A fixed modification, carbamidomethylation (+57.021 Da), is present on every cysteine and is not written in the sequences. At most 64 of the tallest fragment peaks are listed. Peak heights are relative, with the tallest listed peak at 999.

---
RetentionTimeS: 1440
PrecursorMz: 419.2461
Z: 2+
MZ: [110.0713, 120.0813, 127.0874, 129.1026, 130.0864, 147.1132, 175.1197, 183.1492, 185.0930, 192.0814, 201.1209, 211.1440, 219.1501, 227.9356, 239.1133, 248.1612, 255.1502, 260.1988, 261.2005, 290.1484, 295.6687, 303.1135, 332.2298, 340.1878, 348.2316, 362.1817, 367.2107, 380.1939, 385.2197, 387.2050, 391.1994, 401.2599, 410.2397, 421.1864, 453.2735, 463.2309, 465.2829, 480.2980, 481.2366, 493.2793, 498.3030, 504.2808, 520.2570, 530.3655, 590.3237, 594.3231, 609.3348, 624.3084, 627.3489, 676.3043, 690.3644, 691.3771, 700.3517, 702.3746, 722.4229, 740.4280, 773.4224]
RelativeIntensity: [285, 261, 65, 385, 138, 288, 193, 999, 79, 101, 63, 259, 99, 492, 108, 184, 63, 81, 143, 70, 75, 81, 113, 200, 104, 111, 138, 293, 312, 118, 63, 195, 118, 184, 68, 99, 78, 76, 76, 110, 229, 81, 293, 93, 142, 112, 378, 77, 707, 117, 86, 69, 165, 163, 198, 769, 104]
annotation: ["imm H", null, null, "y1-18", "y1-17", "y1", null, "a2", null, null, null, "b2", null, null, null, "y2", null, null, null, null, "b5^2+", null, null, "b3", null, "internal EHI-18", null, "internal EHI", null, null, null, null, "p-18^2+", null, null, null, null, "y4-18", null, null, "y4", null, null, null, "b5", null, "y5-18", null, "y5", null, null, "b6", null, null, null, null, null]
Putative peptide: LPEHITK, probability 25%; else PLEHITK, probability 25%; else another sequence or form, probability 50%
The order of two neighbouring residues is in doubt.

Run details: Species in the dataset: Mus musculus and Heterocephalus glaber. Sample details: extract: in-gel tryptic digest. Proteolytic enzyme: trypsin. Note that the data were acquired on Orbitrap Exploris 480 with HCD fragmentation.